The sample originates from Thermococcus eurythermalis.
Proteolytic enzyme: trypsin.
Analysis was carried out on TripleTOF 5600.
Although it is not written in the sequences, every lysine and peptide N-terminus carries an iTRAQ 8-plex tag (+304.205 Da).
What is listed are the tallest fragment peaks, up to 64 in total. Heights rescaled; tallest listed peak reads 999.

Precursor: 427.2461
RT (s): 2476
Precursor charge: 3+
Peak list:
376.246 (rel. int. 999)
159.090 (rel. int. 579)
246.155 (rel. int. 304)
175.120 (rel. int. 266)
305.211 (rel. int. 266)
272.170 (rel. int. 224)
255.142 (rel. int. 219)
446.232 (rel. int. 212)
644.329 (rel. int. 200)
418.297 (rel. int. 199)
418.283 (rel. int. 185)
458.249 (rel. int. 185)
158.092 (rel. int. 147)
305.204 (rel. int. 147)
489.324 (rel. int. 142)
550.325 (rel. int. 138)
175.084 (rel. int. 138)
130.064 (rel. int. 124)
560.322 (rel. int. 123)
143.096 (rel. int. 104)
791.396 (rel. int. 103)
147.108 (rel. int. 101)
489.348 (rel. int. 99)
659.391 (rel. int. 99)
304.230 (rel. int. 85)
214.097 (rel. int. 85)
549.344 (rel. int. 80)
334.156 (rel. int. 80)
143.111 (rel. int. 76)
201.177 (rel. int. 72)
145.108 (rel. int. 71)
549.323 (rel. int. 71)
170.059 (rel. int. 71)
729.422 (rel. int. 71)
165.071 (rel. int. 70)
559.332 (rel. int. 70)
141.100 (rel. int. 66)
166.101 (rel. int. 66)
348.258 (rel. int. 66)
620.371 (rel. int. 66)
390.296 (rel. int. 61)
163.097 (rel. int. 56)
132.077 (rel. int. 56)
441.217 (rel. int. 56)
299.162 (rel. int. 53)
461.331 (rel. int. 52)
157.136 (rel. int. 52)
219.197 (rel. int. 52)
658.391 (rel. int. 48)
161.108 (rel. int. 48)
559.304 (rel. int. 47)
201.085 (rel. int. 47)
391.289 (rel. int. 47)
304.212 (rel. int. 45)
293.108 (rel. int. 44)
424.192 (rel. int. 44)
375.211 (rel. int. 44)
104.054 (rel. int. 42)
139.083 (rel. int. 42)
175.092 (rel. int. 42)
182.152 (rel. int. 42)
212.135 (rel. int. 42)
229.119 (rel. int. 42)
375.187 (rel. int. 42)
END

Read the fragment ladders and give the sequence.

Charge 3+ and m/z 427.2461 put the neutral mass of the precursor at 1278.716 Da.

y ladder, starting at 19.018 for water plus a proton, read from the C-terminus:
y1 175.120: +156.102 = R
y2 272.170: +97.050 = P
y3 458.249: +186.079 = W
y4 644.329: +186.080 = W
y5 791.396: +147.067 = F
Mass difference, last y ion to MH+: 488.33 = a gap consistent with A + L/I, after taking off the terminal +304.21

Result: <gap 488.33>FWWPR, incomplete where a mass is shown.

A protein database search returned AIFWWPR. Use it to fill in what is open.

[iTRAQ8plex]-AI weighs 488.327, for the gap of 488.33.
Calculated mass 1278.718 Da; observed 1278.716 Da.

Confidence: very strong, 99%
Fragment assignments:
y1	175.120
y2	272.170
y3	458.249
y4	644.329
y5	791.396
b1	376.246
y1-NH3	158.092
y2-NH3	255.142
y3-NH3	441.217
a1	348.258
a2	461.331
int. FW	334.156
imm W	159.090
intact tag	305.211